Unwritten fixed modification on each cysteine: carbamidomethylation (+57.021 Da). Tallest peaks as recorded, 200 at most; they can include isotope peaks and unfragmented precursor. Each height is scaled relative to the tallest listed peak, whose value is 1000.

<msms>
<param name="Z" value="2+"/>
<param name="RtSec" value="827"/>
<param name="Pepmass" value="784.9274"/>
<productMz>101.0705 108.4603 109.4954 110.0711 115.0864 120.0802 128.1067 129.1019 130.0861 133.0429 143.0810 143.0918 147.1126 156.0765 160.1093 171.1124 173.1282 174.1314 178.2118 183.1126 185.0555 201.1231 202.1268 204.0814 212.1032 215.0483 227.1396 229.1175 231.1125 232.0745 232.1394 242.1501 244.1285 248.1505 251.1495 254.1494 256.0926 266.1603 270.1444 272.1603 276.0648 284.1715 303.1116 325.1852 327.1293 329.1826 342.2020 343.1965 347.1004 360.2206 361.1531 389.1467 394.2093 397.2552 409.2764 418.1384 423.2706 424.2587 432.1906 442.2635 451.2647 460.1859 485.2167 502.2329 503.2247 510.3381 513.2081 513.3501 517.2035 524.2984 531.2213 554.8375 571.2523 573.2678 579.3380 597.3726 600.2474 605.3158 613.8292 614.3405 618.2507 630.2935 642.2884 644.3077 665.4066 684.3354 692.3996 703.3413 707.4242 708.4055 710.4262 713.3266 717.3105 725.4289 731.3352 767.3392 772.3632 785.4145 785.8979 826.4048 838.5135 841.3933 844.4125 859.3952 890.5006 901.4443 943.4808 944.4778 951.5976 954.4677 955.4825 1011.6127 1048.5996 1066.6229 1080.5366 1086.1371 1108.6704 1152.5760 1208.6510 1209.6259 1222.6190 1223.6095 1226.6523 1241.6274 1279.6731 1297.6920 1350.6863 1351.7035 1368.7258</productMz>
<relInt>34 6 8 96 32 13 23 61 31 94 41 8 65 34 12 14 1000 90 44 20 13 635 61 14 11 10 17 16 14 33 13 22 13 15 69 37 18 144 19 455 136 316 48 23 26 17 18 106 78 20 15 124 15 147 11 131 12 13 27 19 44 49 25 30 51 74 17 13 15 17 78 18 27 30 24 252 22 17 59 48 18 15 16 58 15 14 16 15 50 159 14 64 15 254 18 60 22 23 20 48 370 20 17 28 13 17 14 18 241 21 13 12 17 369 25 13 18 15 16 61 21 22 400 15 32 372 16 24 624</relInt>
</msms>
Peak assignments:
mz,ion
147.1126,y(1) +K
284.1715,y(2) +H
397.2552,y(3) +L
510.3381,y(4) +L
597.3726,y(5) +S
725.4289,y(6) +Q
838.5135,y(7) +L
951.5976,y(8) +L
1066.6229,y(9) +D
1226.6523,y(10) +C
613.8292,y(10)^2+
1297.6920,y(11) +A
1368.7258,y(12) +A
201.1231,b(2) +TV
272.1603,b(3) +A
343.1965,b(4) +A
503.2247,b(5) +C
618.2507,b(6) +D
731.3352,b(7) +L
129.1019,y(1)-H2O
130.0861,y(1)-NH3
266.1603,y(2)-H2O
707.4242,y(6)-H2O
708.4055,y(6)-NH3
1208.6510,y(10)-H2O
1209.6259,y(10)-NH3
605.3158,y(10)-NH3^2+
1279.6731,y(11)-H2O
1351.7035,y(12)-NH3
183.1126,b(2)-H2O
254.1494,b(3)-H2O
325.1852,b(4)-H2O
485.2167,b(5)-H2O
600.2474,b(6)-H2O
713.3266,b(7)-H2O
826.4048,b(8)-H2O
954.4677,b(9)-H2O
173.1282,a(2)
703.3413,a(7)
115.0864,int AA-CO
143.0810,int AA
171.1124,int VA
204.0814,int AC-CO
229.1175,int DL
232.0745,int AC
242.1501,int LQ
251.1495,int LH
276.0648,int CD
303.1116,int AAC
329.1826,int LQS
342.2020,int DLL
347.1004,int ACD
389.1467,int CDL
418.1384,int AACD
442.2635,int LLQS
451.2647,int SLLH
460.1859,int ACDL
502.2329,int CDLL
101.0705,Imm-Q
110.0711,Imm-H
133.0429,Imm-C(cam)
174.1314,a(2) isotope
202.1268,b(2) isotope
Putative IDs:
1. TVAACDLLQSLLHK	0.99
PTMs: only the fixed ones | Precursor error: +0.7 ppm | Bond coverage: 12 of 13 | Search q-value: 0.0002 | Neutral mass: 1567.840 Da

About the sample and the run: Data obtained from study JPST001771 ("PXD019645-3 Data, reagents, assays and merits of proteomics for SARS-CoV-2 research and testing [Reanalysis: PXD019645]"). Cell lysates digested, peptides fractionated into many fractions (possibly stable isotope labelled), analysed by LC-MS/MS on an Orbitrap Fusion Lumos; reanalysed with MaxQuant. The sample: material: cells. The protease here was trypsin. Instrument for these spectra: Orbitrap Fusion Lumos.